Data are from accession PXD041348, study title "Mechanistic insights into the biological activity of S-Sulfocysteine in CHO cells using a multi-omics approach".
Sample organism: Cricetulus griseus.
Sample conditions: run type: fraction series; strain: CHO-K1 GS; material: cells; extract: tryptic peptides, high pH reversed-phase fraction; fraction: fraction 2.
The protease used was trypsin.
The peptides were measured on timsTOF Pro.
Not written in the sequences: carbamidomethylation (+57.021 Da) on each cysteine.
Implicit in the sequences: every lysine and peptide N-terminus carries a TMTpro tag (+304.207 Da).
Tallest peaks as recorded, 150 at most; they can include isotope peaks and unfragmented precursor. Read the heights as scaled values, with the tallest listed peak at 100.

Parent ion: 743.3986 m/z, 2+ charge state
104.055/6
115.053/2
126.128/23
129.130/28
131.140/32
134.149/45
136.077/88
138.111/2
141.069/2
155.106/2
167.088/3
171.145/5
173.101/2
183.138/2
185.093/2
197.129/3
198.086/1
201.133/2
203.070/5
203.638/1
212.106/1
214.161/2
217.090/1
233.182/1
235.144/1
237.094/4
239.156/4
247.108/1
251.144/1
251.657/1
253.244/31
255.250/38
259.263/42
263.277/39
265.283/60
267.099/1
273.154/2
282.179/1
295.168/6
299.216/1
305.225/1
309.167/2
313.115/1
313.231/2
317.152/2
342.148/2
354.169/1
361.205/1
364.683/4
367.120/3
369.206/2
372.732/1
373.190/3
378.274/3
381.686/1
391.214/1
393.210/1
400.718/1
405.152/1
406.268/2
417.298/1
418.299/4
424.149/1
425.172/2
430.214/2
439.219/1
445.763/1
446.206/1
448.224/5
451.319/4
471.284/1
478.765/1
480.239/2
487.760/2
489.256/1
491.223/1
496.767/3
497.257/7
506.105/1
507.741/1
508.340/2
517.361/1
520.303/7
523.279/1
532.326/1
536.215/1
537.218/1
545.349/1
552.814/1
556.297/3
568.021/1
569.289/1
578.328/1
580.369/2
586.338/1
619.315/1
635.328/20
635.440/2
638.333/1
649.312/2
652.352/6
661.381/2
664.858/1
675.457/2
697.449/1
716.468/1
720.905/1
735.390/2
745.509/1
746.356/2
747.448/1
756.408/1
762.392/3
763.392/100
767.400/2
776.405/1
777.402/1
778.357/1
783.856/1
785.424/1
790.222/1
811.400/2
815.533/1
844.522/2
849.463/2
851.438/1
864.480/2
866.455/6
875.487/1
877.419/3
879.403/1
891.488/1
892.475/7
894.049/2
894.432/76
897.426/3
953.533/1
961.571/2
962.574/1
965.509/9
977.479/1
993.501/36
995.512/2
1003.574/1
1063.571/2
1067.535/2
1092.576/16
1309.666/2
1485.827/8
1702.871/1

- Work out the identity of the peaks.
  104.06 -> M immonium | 126.13 -> reporter | 129.13 -> reporter | 131.14 -> reporter | 134.15 -> reporter | 136.08 -> Y immonium | 295.17 -> y(2) | 378.27 -> a(1) | 406.27 -> b(1) | 520.30 -> b(2) | 635.33 -> b(3) | 746.36 -> b(4)-NH3 | 763.39 -> b(4) | 877.42 -> b(5)-NH3 | 894.43 -> b(5) | 965.51 -> a(6) | 993.50 -> b(6) | 1092.58 -> b(7)

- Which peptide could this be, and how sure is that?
  TNDQMVVVYL
Reliability: firm, 99%

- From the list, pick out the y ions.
  y2.